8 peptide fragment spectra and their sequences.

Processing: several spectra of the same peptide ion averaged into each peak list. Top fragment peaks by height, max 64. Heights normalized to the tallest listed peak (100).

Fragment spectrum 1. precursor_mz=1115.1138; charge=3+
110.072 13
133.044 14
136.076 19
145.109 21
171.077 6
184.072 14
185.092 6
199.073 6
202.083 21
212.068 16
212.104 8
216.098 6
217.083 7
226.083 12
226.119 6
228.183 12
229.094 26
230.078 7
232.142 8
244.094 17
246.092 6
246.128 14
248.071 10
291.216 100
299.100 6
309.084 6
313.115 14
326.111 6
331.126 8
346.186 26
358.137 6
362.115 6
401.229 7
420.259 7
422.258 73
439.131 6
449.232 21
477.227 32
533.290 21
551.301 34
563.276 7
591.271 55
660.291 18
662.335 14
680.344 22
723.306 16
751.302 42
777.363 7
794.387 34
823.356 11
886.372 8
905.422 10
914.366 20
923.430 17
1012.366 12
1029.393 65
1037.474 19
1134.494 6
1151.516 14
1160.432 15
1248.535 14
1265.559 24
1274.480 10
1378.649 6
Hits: {"[iTRAQ4plex]-SNMNC[Carbamidomethyl]YDMNNSENSC[Carbamidomethyl]INNNENEEMK[iTRAQ4plex]": "very high"}
PTMs: an iTRAQ 4-plex tag on the N-terminus, carbamidomethylation on C5, carbamidomethylation on C15 and an iTRAQ 4-plex tag on K25; Theoretical neutral mass: 3342.3195 Da
Matched peaks:
110.072 13 "none"
133.044 14 "imm(C(cam))"
136.076 19 "imm(Y)"
145.109 21 "cleaved tag"
171.077 6 "none"
184.072 14 "internal-NS-18"
185.092 6 "none"
199.073 6 "internal-SE-18"
202.083 21 "internal-NS"
212.068 16 "none"
212.104 8 "none"
216.098 6 "internal-EN-28"
217.083 7 "internal-SE"
226.083 12 "internal-EN-18"
226.119 6 "none"
228.183 12 "none"
229.094 26 "internal-NN"
230.078 7 "none"
232.142 8 "b1"
244.094 17 "internal-EN"
246.092 6 "internal-NM"
246.128 14 "none"
248.071 10 "internal-SC[Carbamidomethyl]"
291.216 100 "y1"
299.100 6 "none"
309.084 6 "none"
313.115 14 "internal-NSE-18"
326.111 6 "none"
331.126 8 "internal-NSE"
346.186 26 "b2"
358.137 6 "internal-NNE"
362.115 6 "internal-NSC[Carbamidomethyl]"
401.229 7 "none"
420.259 7 "none"
422.258 73 "y2"
439.131 6 "internal-C[Carbamidomethyl]YD"
449.232 21 "a3"
477.227 32 "b3"
533.290 21 "y3-18"
551.301 34 "y3"
563.276 7 "a4"
591.271 55 "b4"
660.291 18 "none"
662.335 14 "y4-18"
680.344 22 "y4"
723.306 16 "a5"
751.302 42 "b5"
777.363 7 "y5-17"
794.387 34 "y5"
823.356 11 "none"
886.372 8 "a6"
905.422 10 "y6-18"
914.366 20 "b6"
923.430 17 "y6"
1012.366 12 "b7-17"
1029.393 65 "b7"
1037.474 19 "y7"
1134.494 6 "y8-17"
1151.516 14 "y8"
1160.432 15 "b8"
1248.535 14 "y9-17"
1265.559 24 "y9"
1274.480 10 "b9"
1378.649 6 "y10"

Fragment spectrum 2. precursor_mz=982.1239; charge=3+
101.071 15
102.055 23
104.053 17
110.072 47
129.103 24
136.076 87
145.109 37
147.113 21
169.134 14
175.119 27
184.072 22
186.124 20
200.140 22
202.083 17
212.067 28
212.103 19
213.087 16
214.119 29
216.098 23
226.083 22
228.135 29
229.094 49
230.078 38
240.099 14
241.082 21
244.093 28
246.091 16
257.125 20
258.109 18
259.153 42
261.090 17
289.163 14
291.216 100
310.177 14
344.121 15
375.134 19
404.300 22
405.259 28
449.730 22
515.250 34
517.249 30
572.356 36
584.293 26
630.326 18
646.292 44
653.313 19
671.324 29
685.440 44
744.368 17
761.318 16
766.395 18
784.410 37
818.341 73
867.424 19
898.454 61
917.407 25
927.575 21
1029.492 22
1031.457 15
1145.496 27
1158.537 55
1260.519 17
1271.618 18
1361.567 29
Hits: {"[iTRAQ4plex]-NPNNSINMEIVNVTDNNVGDENNNR": "very high"}
PTMs: an iTRAQ 4-plex tag on the N-terminus; Theoretical neutral mass: 2943.3499 Da
Matched peaks:
101.071 15 "none"
102.055 23 "imm(E)"
104.053 17 "imm(M)"
110.072 47 "none"
129.103 24 "none"
136.076 87 "none"
145.109 37 "cleaved tag"
147.113 21 "none"
169.134 14 "none"
175.119 27 "y1"
184.072 22 "none"
186.124 20 "none"
200.140 22 "none"
202.083 17 "none"
212.067 28 "none"
212.103 19 "none"
213.087 16 "none"
214.119 29 "none"
216.098 23 "none"
226.083 22 "none"
228.135 29 "none"
229.094 49 "none"
230.078 38 "none"
240.099 14 "none"
241.082 21 "none"
244.093 28 "none"
246.091 16 "none"
257.125 20 "none"
258.109 18 "none"
259.153 42 "b1"
261.090 17 "none"
289.163 14 "y2"
291.216 100 "none"
310.177 14 "none"
344.121 15 "internal-DNN"
375.134 19 "internal-NME"
404.300 22 "none"
405.259 28 "none"
449.730 22 "none"
515.250 34 "none"
517.249 30 "y4"
572.356 36 "none"
584.293 26 "b4"
630.326 18 "none"
646.292 44 "y5"
653.313 19 "b5-18"
671.324 29 "b5"
685.440 44 "none"
744.368 17 "none"
761.318 16 "y6"
766.395 18 "b6-18"
784.410 37 "b6"
818.341 73 "y7"
867.424 19 "none"
898.454 61 "b7"
917.407 25 "y8"
927.575 21 "none"
1029.492 22 "b8"
1031.457 15 "y9"
1145.496 27 "y10"
1158.537 55 "b9"
1260.519 17 "y11"
1271.618 18 "b10"
1361.567 29 "y12"

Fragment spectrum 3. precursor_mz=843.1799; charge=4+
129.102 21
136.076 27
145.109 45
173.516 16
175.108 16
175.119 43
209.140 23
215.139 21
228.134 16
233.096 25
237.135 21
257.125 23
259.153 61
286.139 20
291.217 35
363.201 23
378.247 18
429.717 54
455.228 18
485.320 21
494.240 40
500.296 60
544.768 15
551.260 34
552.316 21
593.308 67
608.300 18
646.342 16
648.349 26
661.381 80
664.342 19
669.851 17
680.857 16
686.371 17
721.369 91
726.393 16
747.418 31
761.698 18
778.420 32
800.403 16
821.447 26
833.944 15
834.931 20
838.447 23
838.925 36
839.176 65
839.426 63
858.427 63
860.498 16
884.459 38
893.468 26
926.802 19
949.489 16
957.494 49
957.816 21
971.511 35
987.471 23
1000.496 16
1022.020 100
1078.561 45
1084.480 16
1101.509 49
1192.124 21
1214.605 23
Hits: {"[iTRAQ4plex]-NLQWGLDLSRLDETQELINEHQVMSTR": "very high"}
PTMs: an iTRAQ 4-plex tag on the N-terminus; Theoretical neutral mass: 3368.6905 Da; Source protein: Subtilisin-like protease 1 (SUB1, Q8I0V0); Taxon: Plasmodium falciparum
Matched peaks:
129.102 21 "none"
136.076 27 "none"
145.109 45 "cleaved tag"
173.516 16 "none"
175.108 16 "none"
175.119 43 "y1"
209.140 23 "none"
215.139 21 "none"
228.134 16 "internal-IN"
233.096 25 "none"
237.135 21 "none"
257.125 23 "none"
259.153 61 "b1"
286.139 20 "internal-GLD"
291.217 35 "none"
363.201 23 "y3"
378.247 18 "none"
429.717 54 "y7^2"
455.228 18 "none"
485.320 21 "none"
494.240 40 "y4"
500.296 60 "b3"
544.768 15 "none"
551.260 34 "y9^2"
552.316 21 "none"
593.308 67 "y5"
608.300 18 "none"
646.342 16 "none"
648.349 26 "none"
661.381 80 "none"
664.342 19 "none"
669.851 17 "none"
680.857 16 "none"
686.371 17 "b4"
721.369 91 "y6"
726.393 16 "none"
747.418 31 "none"
761.698 18 "none"
778.420 32 "b12^2"
800.403 16 "y20^3"
821.447 26 "none"
833.944 15 "b13-18^2"
834.931 20 "none"
838.447 23 "none"
838.925 36 "precursor-17^4"
839.176 65 "precursor-17^4+i"
839.426 63 "precursor-17^4+2i"
858.427 63 "y7"
860.498 16 "none"
884.459 38 "b14-18^2"
893.468 26 "b14^2"
926.802 19 "none"
949.489 16 "none"
957.494 49 "b15^2"
957.816 21 "none"
971.511 35 "b7"
987.471 23 "y8"
1000.496 16 "none"
1022.020 100 "b16^2"
1078.561 45 "b17^2"
1084.480 16 "y9-17"
1101.509 49 "y9"
1192.124 21 "b19^2"
1214.605 23 "y10"

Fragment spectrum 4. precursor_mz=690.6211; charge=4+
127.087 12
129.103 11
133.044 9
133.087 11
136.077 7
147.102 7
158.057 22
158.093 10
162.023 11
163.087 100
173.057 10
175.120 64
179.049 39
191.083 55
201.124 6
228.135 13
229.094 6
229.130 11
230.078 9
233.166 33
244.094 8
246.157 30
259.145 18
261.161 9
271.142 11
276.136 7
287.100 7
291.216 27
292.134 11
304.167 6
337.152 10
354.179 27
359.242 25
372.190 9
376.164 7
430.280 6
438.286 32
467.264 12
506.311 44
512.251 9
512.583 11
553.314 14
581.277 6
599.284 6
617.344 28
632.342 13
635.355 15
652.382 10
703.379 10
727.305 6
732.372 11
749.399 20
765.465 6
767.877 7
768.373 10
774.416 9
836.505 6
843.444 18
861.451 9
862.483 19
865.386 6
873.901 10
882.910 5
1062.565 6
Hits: {"[iTRAQ4plex]-TAISDAASIASLM[Oxidation]TTTEVAIVDFK[iTRAQ4plex]": "very high"}
PTMs: an iTRAQ 4-plex tag on the N-terminus, oxidation on M13 and an iTRAQ 4-plex tag on K24; Theoretical neutral mass: 2758.4554 Da
Matched peaks:
127.087 12 "none"
129.103 11 "none"
133.044 9 "none"
133.087 11 "none"
136.077 7 "none"
147.102 7 "none"
158.057 22 "none"
158.093 10 "none"
162.023 11 "none"
163.087 100 "none"
173.057 10 "none"
175.120 64 "none"
179.049 39 "none"
191.083 55 "none"
201.124 6 "none"
228.135 13 "none"
229.094 6 "none"
229.130 11 "none"
230.078 9 "none"
233.166 33 "none"
244.094 8 "none"
246.157 30 "b1"
259.145 18 "none"
261.161 9 "none"
271.142 11 "none"
276.136 7 "none"
287.100 7 "none"
291.216 27 "y1"
292.134 11 "none"
304.167 6 "none"
337.152 10 "none"
354.179 27 "none"
359.242 25 "none"
372.190 9 "none"
376.164 7 "none"
430.280 6 "b3"
438.286 32 "y2"
467.264 12 "none"
506.311 44 "none"
512.251 9 "none"
512.583 11 "none"
553.314 14 "y3"
581.277 6 "none"
599.284 6 "none"
617.344 28 "none"
632.342 13 "b5"
635.355 15 "y4-17"
652.382 10 "y4"
703.379 10 "b6"
727.305 6 "none"
732.372 11 "none"
749.399 20 "none"
765.465 6 "y5"
767.877 7 "none"
768.373 10 "none"
774.416 9 "b7"
836.505 6 "y6"
843.444 18 "b8-18"
861.451 9 "b8"
862.483 19 "none"
865.386 6 "none"
873.901 10 "none"
882.910 5 "none"
1062.565 6 "none"

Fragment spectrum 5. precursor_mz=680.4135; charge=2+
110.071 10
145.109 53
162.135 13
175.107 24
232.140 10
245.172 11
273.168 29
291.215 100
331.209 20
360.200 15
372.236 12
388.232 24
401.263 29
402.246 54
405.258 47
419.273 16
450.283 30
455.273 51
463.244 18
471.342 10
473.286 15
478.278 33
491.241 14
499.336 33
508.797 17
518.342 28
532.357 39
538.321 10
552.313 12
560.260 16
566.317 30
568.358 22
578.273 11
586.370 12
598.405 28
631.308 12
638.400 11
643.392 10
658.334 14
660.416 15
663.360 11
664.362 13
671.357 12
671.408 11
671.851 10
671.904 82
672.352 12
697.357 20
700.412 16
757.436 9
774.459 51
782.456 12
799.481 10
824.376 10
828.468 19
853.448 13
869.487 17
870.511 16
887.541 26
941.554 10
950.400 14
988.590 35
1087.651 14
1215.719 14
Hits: {"[iTRAQ4plex]-QVTINQLQK[iTRAQ4plex]": "very high"}
PTMs: an iTRAQ 4-plex tag on the N-terminus and an iTRAQ 4-plex tag on K9; Theoretical neutral mass: 1358.8125 Da
Matched peaks:
110.071 10 "none"
145.109 53 "cleaved tag"
162.135 13 "none"
175.107 24 "none"
232.140 10 "none"
245.172 11 "a1"
273.168 29 "b1"
291.215 100 "y1"
331.209 20 "none"
360.200 15 "none"
372.236 12 "b2"
388.232 24 "none"
401.263 29 "y2-18"
402.246 54 "y2-17"
405.258 47 "none"
419.273 16 "y2"
450.283 30 "none"
455.273 51 "b3-18"
463.244 18 "none"
471.342 10 "none"
473.286 15 "b3"
478.278 33 "none"
491.241 14 "none"
499.336 33 "none"
508.797 17 "none"
518.342 28 "none"
532.357 39 "y3"
538.321 10 "none"
552.313 12 "none"
560.260 16 "none"
566.317 30 "none"
568.358 22 "b4-18"
578.273 11 "none"
586.370 12 "b4"
598.405 28 "none"
631.308 12 "none"
638.400 11 "none"
643.392 10 "y4-17"
658.334 14 "none"
660.416 15 "y4"
663.360 11 "none"
664.362 13 "none"
671.357 12 "none"
671.408 11 "precursor-18^2"
671.851 10 "none"
671.904 82 "precursor-17^2"
672.352 12 "none"
697.357 20 "none"
700.412 16 "b5"
757.436 9 "y5-17"
774.459 51 "y5"
782.456 12 "none"
799.481 10 "none"
824.376 10 "none"
828.468 19 "b6"
853.448 13 "none"
869.487 17 "none"
870.511 16 "y6-17"
887.541 26 "y6"
941.554 10 "b7"
950.400 14 "none"
988.590 35 "y7"
1087.651 14 "y8"
1215.719 14 "none"

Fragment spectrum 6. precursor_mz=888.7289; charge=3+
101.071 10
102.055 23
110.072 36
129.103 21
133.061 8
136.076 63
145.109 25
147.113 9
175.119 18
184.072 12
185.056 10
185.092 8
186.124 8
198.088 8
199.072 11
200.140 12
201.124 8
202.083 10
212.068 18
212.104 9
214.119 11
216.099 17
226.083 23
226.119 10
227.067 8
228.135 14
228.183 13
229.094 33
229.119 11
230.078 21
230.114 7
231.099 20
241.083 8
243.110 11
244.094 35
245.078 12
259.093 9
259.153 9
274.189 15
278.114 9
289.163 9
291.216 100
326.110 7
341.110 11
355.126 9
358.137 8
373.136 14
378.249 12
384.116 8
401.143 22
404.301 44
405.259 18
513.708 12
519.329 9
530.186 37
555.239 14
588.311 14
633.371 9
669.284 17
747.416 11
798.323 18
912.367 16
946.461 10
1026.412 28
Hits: {"[iTRAQ4plex]-SC[Carbamidomethyl]YNENNIEYNENENNDIK[iTRAQ4plex]": "very high"}
PTMs: an iTRAQ 4-plex tag on the N-terminus, carbamidomethylation on C2 and an iTRAQ 4-plex tag on K19; Theoretical neutral mass: 2663.1649 Da
Matched peaks:
101.071 10 "none"
102.055 23 "imm(E)"
110.072 36 "none"
129.103 21 "none"
133.061 8 "none"
136.076 63 "imm(Y)"
145.109 25 "cleaved tag"
147.113 9 "none"
175.119 18 "none"
184.072 12 "none"
185.056 10 "none"
185.092 8 "none"
186.124 8 "none"
198.088 8 "none"
199.072 11 "none"
200.140 12 "none"
201.124 8 "none"
202.083 10 "none"
212.068 18 "none"
212.104 9 "none"
214.119 11 "none"
216.099 17 "none"
226.083 23 "none"
226.119 10 "none"
227.067 8 "none"
228.135 14 "none"
228.183 13 "none"
229.094 33 "none"
229.119 11 "none"
230.078 21 "none"
230.114 7 "none"
231.099 20 "none"
241.083 8 "none"
243.110 11 "none"
244.094 35 "none"
245.078 12 "none"
259.093 9 "none"
259.153 9 "none"
274.189 15 "y1-17"
278.114 9 "none"
289.163 9 "none"
291.216 100 "y1"
326.110 7 "none"
341.110 11 "none"
355.126 9 "internal-ENE-18"
358.137 8 "internal-NEN"
373.136 14 "internal-ENE"
378.249 12 "none"
384.116 8 "none"
401.143 22 "none"
404.301 44 "y2"
405.259 18 "none"
513.708 12 "none"
519.329 9 "y3"
530.186 37 "none"
555.239 14 "b3"
588.311 14 "none"
633.371 9 "y4"
669.284 17 "b4"
747.416 11 "y5"
798.323 18 "b5"
912.367 16 "b6"
946.461 10 "none"
1026.412 28 "b7"

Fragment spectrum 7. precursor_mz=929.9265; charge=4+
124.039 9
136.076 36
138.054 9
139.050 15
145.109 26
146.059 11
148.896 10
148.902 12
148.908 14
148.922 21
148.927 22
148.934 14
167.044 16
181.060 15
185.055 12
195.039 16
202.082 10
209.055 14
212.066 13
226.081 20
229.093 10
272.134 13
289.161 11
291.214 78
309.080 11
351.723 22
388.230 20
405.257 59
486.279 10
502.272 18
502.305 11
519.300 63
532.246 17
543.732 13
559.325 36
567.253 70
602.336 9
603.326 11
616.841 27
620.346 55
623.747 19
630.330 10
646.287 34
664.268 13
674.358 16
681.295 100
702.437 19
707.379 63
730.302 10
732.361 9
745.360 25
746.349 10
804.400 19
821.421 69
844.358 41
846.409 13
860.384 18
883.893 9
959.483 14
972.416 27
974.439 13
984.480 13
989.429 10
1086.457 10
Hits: {"[iTRAQ4plex]-SYGDNYQNC[Carbamidomethyl]NVSEK[iTRAQ4plex]NENINSNYNSTNNK[iTRAQ4plex]": "high"}
PTMs: an iTRAQ 4-plex tag on the N-terminus, carbamidomethylation on C9, an iTRAQ 4-plex tag on K14 and an iTRAQ 4-plex tag on K28; Theoretical neutral mass: 3715.6770 Da
Matched peaks:
124.039 9 "none"
136.076 36 "imm(Y)"
138.054 9 "none"
139.050 15 "none"
145.109 26 "cleaved tag"
146.059 11 "none"
148.896 10 "none"
148.902 12 "none"
148.908 14 "none"
148.922 21 "none"
148.927 22 "none"
148.934 14 "none"
167.044 16 "none"
181.060 15 "none"
185.055 12 "none"
195.039 16 "none"
202.082 10 "internal-NS"
209.055 14 "none"
212.066 13 "none"
226.081 20 "none"
229.093 10 "internal-NN"
272.134 13 "none"
289.161 11 "none"
291.214 78 "y1"
309.080 11 "none"
351.723 22 "none"
388.230 20 "y2-17"
405.257 59 "y2"
486.279 10 "none"
502.272 18 "y3-17"
502.305 11 "none"
519.300 63 "y3"
532.246 17 "none"
543.732 13 "none"
559.325 36 "none"
567.253 70 "b4"
602.336 9 "y4-18"
603.326 11 "y4-17"
616.841 27 "none"
620.346 55 "y4"
623.747 19 "none"
630.330 10 "internal-K[iTRAQ4plex]NEN"
646.287 34 "none"
664.268 13 "b5-17"
674.358 16 "none"
681.295 100 "b5"
702.437 19 "none"
707.379 63 "y5"
730.302 10 "none"
732.361 9 "none"
745.360 25 "none"
746.349 10 "none"
804.400 19 "y6-17"
821.421 69 "y6"
844.358 41 "b6"
846.409 13 "none"
860.384 18 "none"
883.893 9 "none"
959.483 14 "none"
972.416 27 "b7"
974.439 13 "b14^2"
984.480 13 "y7"
989.429 10 "none"
1086.457 10 "b8"

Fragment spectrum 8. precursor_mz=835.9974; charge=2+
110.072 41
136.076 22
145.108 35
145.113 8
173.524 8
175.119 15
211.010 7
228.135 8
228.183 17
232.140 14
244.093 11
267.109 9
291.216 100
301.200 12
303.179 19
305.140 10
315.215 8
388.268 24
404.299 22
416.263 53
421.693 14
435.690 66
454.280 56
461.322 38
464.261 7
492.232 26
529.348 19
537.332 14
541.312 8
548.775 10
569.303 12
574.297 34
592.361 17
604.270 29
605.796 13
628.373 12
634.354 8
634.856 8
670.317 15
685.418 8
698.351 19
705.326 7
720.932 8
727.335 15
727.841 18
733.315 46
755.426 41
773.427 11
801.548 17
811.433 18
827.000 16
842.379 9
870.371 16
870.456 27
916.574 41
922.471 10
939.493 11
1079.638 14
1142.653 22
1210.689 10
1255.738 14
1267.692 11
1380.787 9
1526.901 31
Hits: {"[iTRAQ4plex]-SALLK[iTRAQ4plex]DYMGLK[iTRAQ4plex]": "very high"}
PTMs: an iTRAQ 4-plex tag on the N-terminus, an iTRAQ 4-plex tag on K5 and an iTRAQ 4-plex tag on K11; Theoretical neutral mass: 1669.9802 Da; Source protein: Serine-repeat antigen protein 5 (SERA5, Q9TY95); Taxon: Plasmodium falciparum
Matched peaks:
110.072 41 "none"
136.076 22 "imm(Y)"
145.108 35 "cleaved tag"
145.113 8 "none"
173.524 8 "none"
175.119 15 "none"
211.010 7 "none"
228.135 8 "none"
228.183 17 "none"
232.140 14 "b1"
244.093 11 "none"
267.109 9 "none"
291.216 100 "y1"
301.200 12 "none"
303.179 19 "b2"
305.140 10 "none"
315.215 8 "none"
388.268 24 "a3"
404.299 22 "y2"
416.263 53 "b3"
421.693 14 "none"
435.690 66 "none"
454.280 56 "none"
461.322 38 "y3"
464.261 7 "none"
492.232 26 "none"
529.348 19 "b4"
537.332 14 "none"
541.312 8 "none"
548.775 10 "none"
569.303 12 "none"
574.297 34 "none"
592.361 17 "y4"
604.270 29 "none"
605.796 13 "none"
628.373 12 "y8^2"
634.354 8 "b9^2"
634.856 8 "b9^2+i"
670.317 15 "none"
685.418 8 "none"
698.351 19 "none"
705.326 7 "none"
720.932 8 "none"
727.335 15 "none"
727.841 18 "none"
733.315 46 "none"
755.426 41 "y5"
773.427 11 "none"
801.548 17 "b5"
811.433 18 "none"
827.000 16 "precursor-18^2"
842.379 9 "none"
870.371 16 "none"
870.456 27 "y6"
916.574 41 "b6"
922.471 10 "none"
939.493 11 "none"
1079.638 14 "b7"
1142.653 22 "y7"
1210.689 10 "b8"
1255.738 14 "y8"
1267.692 11 "b9"
1380.787 9 "b10"
1526.901 31 "none"

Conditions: Sample from Plasmodium falciparum. Fragmentation: HCD.